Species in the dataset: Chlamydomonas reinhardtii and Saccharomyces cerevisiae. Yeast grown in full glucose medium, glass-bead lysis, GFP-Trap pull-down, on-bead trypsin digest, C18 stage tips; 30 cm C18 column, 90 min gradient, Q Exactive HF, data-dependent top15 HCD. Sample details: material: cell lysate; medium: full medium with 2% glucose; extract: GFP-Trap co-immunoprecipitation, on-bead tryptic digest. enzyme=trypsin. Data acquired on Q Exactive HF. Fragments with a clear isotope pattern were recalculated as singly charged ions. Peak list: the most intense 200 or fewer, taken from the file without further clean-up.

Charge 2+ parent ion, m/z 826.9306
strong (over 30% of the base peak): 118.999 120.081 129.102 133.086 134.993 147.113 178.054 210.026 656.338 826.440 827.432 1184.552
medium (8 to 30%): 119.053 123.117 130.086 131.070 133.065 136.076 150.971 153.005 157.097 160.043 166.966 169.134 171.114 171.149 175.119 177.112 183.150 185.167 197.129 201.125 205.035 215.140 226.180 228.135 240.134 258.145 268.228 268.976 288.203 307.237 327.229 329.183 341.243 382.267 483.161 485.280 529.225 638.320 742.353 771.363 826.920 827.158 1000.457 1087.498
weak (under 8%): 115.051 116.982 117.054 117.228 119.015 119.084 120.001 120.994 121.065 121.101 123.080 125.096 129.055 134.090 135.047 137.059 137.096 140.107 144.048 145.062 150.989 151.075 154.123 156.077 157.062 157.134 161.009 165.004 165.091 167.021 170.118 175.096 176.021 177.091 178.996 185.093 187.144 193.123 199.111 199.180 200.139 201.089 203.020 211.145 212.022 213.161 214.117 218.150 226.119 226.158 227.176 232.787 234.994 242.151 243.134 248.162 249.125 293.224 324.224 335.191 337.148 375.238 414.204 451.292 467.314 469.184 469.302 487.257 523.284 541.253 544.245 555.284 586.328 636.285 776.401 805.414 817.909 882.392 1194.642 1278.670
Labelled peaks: 147.113: y1 +K, 248.162: y2 +T, 335.191: y3 +S, 656.338: y6 +PSH, 771.363: y7 +D, 1000.457: y9 +TQ, 1087.498: y10 +S, 544.245: y10^2, 1184.552: y11 +P, 636.285: y12^2 +S, 268.228: b1 +[Myristoyl]-G, 382.267: b2 +N, 469.302: b3 +S, 129.102: y1-H2O, 130.086: y1-NH3, 638.320: y6-H2O, 882.392: y8-NH3, 451.292: b3-H2O, 817.909: prec-H2O^2, 826.920: prec^2, 529.225: int(PSTQD)
Candidate: [Myristoyl]-GNSPSTQDPSHSTK
ID confidence: 85%
Modified residues: myristoylation on the N-terminus
Calculated monoisotopic mass: 1651.8417 Da
Explained intensity: 25%
Cleavages seen: 10 of 13
Organism: Saccharomyces cerevisiae
Neutral mass: 1651.847 Da